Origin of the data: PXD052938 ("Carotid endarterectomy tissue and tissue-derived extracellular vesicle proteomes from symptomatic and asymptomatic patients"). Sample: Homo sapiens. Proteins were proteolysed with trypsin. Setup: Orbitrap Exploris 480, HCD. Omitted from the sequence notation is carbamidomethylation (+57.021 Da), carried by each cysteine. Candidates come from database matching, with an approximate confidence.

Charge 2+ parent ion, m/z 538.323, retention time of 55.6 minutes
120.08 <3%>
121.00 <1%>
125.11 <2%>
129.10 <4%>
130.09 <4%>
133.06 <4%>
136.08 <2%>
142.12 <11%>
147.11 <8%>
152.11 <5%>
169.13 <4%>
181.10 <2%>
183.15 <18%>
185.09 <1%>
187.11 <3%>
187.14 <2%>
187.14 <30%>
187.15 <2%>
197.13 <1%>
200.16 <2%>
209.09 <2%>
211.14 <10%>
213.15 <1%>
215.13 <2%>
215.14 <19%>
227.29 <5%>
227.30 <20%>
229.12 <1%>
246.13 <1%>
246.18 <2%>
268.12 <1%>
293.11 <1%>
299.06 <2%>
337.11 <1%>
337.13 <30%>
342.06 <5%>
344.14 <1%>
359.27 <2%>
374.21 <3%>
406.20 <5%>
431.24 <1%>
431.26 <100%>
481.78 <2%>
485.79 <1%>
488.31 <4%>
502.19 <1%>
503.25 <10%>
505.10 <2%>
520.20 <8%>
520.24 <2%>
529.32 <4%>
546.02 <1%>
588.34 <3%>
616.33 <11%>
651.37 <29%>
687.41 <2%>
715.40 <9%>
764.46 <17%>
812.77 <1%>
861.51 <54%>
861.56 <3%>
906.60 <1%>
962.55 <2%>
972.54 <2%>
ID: LTPLYELVK
Assignment confidence: near certain
Chemical formula: C52H86N10O14; Calculated mass: 1074.6325 Da; Intensity explained: 71%; Bonds covered: 8 of 8; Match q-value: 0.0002; Source protein: Complement component C7 (C7, P10643)
Fragment ions: 129.10 y1-H2O, 130.09 y1-NH3, 136.08 Imm-Y, 147.11 y1, 183.15 int PL-CO, 187.14 a2, 197.13 b2-H2O, 211.14 int PL, 215.14 b2, 246.18 y2, 293.11 int YE, 359.27 y3, 374.21 int PLY, 406.20 int LYE, 431.26 y7²⁺, 481.78 y8²⁺, 488.31 y4, 503.25 int PLYE, 529.32 prec-H2O²⁺, 588.34 b5, 616.33 int PLYEL, 651.37 y5, 715.40 int PLYELV, 764.46 y6, 861.51 y7, 962.55 y8